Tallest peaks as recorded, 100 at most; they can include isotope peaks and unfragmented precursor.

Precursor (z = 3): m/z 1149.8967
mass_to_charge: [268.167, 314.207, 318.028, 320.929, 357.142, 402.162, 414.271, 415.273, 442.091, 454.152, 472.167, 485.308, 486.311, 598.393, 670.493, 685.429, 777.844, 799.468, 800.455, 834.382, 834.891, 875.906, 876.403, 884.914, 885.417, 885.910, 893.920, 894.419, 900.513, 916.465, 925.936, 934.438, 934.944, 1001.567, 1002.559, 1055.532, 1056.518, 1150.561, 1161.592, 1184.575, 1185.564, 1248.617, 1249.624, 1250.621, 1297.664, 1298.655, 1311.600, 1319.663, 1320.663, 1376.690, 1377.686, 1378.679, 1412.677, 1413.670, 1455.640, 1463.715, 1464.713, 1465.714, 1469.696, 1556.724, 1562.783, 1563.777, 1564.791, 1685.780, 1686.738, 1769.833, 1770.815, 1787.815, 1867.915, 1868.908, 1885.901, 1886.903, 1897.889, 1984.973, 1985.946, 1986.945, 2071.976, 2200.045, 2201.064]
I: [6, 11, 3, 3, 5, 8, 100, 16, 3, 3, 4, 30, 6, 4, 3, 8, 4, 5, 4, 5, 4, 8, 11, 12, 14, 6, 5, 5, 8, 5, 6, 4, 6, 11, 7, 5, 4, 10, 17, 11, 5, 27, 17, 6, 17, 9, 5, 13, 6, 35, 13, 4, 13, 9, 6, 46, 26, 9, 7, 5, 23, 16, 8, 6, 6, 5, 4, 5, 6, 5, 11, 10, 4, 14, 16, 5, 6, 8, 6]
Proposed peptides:
  TIVFNTNHQELDGSETVVSGASC[+57.0215]TTNSLAPVAK (confident, 99%)
PTMs: carbamidomethylation on C23 | Molecular formula: C145H235N41O54S | Monoisotopic mass: 3446.6624 Da | Share of listed intensity explained: 81% | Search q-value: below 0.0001 | Order taken from the database: T1-V3, F4-Q9, P30-K33
Peak labels: 414.271 y4 | 485.308 y5 | 598.393 y6 | 685.429 y7 | 799.468 y8 | 900.513 y9 | 1001.567 y10 | 1161.592 y11 | 1248.617 y12 | 1319.663 y13 | 1376.690 y14 | 1463.715 y15 | 1562.783 y16 | 314.207 b3 | 1055.532 b9 | 1184.575 b10 | 1297.664 b11 | 1412.677 b12 | 1469.696 b13 | 1556.724 b14 | 1685.780 b15 | 893.920 b16++ | 1885.901 b17 | 1984.973 b18 | 2071.976 b19 | 2200.045 b21 | 834.382 b15-H2O++ | 1769.833 b16-NH3 | 884.914 b16-H2O++ | 885.417 b16-NH3++ | 1867.915 b17-H2O | 934.438 b17-H2O++ | 934.944 b17-NH3++ | 1056.518 b20-NH3++ | 268.167 int. APV | 415.273 y4 13C | 486.311 y5 13C | 834.891 b15-H2O++ 13C | 894.419 b16++ 13C | 1249.624 y12 13C | 1250.621 y12 13C2 | 1320.663 y13 13C | 1377.686 y14 13C | 1378.679 y14 13C2 | 1413.670 b12 13C | 1464.713 y15 13C | 1465.714 y15 13C2 | 1563.777 y16 13C | 1564.791 y16 13C2 | 1868.908 b17-H2O 13C | 1886.903 b17 13C | 2201.064 b21 13C

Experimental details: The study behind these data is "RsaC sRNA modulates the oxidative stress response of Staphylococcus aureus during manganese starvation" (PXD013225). The sample comes from Staphylococcus aureus. Cytoplasmic protein extracts from cells grown 6 h, trypsin digestion, label-free spectral count nanoLC-MS/MS (TripleTOF 5600 or Q Exactive), in triplicate. Conditions of this sample: material: cytoplasmic proteins; method: label-free nanoLC-MS/MS. Protease: trypsin.